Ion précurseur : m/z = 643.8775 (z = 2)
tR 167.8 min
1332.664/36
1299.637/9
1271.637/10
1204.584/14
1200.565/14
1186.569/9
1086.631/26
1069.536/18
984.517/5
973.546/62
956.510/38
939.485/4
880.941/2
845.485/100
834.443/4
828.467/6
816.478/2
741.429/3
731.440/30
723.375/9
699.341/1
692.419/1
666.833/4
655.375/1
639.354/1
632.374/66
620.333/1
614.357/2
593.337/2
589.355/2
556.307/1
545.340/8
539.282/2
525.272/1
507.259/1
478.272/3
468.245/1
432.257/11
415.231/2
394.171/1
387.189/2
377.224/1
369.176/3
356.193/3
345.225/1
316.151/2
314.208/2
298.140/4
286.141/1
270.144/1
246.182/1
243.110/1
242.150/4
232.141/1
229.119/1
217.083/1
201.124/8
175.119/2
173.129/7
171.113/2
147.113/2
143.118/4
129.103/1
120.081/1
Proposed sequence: SLLQNVSISLGR
Confidence: firm, 99%
Formula: C55H99N17O18 | Precursor mass error: +3.9 ppm | Explained intensity: 69% | Observed mass: 1285.740 Da | Order not shown by the fragments: S1-L2
Peak labels:
1332.664/36 "?"
1299.637/9 "?"
1271.637/10 "?"
1204.584/14 "?"
1200.565/14 "?"
1186.569/9 "?"
1086.631/26 "y10"
1069.536/18 "?"
984.517/5 "?"
973.546/62 "y9"
956.510/38 "y9-NH3"
939.485/4 "?"
880.941/2 "?"
845.485/100 "y8"
834.443/4 "?"
828.467/6 "y8-NH3"
816.478/2 "?"
741.429/3 "?"
731.440/30 "y7"
723.375/9 "?"
699.341/1 "?"
692.419/1 "?"
666.833/4 "?"
655.375/1 "b6"
639.354/1 "?"
632.374/66 "y6"
620.333/1 "?"
614.357/2 "y6-H2O"
593.337/2 "?"
589.355/2 "?"
556.307/1 "b5"
545.340/8 "y5"
539.282/2 "b5-NH3"
525.272/1 "?"
507.259/1 "?"
478.272/3 "y9-H2O++"
468.245/1 "?"
432.257/11 "y4"
415.231/2 "y4-NH3"
394.171/1 "?"
387.189/2 "?"
377.224/1 "?"
369.176/3 "?"
356.193/3 "int(LQN)"
345.225/1 "y3"
316.151/2 "?"
314.208/2 "b3"
298.140/4 "?"
286.141/1 "?"
270.144/1 "?"
246.182/1 "?"
243.110/1 "int(QN)"
242.150/4 "int(LQ)"
232.141/1 "y2"
229.119/1 "?"
217.083/1 "?"
201.124/8 "b2"
175.119/2 "y1"
173.129/7 "a2"
171.113/2 "int(LG)"
147.113/2 "?"
143.118/4 "int(LG-CO)"
129.103/1 "?"
120.081/1 "?"

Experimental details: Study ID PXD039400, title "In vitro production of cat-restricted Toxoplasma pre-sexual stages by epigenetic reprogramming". Species in the dataset: Homo sapiens and Toxoplasma gondii RH. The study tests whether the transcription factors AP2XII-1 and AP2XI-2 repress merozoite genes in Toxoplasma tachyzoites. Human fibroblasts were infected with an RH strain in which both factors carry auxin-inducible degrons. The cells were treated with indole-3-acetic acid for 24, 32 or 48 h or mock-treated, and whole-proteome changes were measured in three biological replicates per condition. The sample was digested using trypsin. Instrument for these spectra: Q Exactive HF.